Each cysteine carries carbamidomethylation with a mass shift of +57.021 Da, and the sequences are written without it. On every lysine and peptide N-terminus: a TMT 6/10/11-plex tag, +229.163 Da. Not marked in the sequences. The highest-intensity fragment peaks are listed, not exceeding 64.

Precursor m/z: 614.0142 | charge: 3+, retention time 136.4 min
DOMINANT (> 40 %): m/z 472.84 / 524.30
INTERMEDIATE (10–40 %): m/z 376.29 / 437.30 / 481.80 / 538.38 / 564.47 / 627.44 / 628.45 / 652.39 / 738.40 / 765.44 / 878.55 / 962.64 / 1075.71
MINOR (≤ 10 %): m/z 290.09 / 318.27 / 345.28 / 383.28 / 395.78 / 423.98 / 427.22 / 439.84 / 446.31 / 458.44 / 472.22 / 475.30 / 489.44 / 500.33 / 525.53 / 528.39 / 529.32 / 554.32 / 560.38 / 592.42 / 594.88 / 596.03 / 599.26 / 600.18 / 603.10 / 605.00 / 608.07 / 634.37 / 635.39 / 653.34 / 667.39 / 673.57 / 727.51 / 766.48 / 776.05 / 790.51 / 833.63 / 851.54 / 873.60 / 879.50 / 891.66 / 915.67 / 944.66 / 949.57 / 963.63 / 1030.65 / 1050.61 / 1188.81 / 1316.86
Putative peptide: NLAVYTALLQPHDR
Confidence: 0.99
Formula: C80[13C]4H135N22[15N]O23; Monoisotopic mass: 1839.0206 Da; Intensity explained: 71%; Bonds covered: 11 of 13; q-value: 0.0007; Peptide ends: one end was not made by the enzyme; Order not fixed by the main ion series: N1-A3
Ions assigned:
- y2 +DR, 290.09
- y3 +H, 427.22
- y4 +P, 524.30
- y5 +Q, 652.39
- y6 +L, 765.44
- y6 2+, 383.28
- y7 +L, 878.55
- y7 2+, 439.84
- y8 +A, 949.57
- y8 2+, 475.30
- y9 +T, 1050.61
- b3 +NLA, 528.39
- b4 +V, 627.44
- b5 +Y, 790.51
- b6 +T, 891.66
- b6 2+, 446.31
- b7 +A, 962.64
- b7 2+, 481.80
- b8 +L, 1075.71
- b8 2+, 538.38
- b9 +L, 1188.81
- b9 2+, 594.88
- b10 +Q, 1316.86
- b12 2+ +PH, 776.05
- b13 2+ +D, 833.63
- y5-H2O, 634.37
- y5-NH3, 635.39
- b6-H2O, 873.60
- b7-H2O, 944.66
- b7-H2O 2+, 472.84
- y5 isotope, 653.34
- y6 isotope, 766.48
- y7 isotope, 879.50
- b7 isotope, 963.63

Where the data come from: The biological material was derived from Homo sapiens. Enzymatic digestion was performed using trypsin. Acquisition details: instrument Orbitrap Fusion Lumos, fragmentation CID. Low-resolution MS/MS; allow 0.5 m/z on fragment masses.